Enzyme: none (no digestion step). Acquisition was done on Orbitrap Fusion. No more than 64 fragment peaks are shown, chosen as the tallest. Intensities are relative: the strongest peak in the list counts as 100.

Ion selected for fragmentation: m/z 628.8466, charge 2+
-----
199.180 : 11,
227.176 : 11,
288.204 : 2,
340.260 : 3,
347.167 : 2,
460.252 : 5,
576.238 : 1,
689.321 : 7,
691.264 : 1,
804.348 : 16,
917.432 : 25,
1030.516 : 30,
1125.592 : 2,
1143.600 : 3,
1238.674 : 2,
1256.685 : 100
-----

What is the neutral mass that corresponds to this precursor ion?
The m/z less the proton mass (1.00728), all multiplied by 2, is 1255.679 Da.

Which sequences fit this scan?
ILILDNDGDRL [99%]

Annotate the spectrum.
ion	m/z
y2	288.20
y4	460.25
y6	689.32
y7	804.35
y8	917.43
y9	1030.52
y10	1143.60
b2	227.18
b3	340.26
b10	1125.59
a2	199.18
prec	1256.69

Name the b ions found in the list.
b2, b3 and b10.

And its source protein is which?
Coatomer subunit zeta-1 (COPZ1, P61923), residues 16 to 26.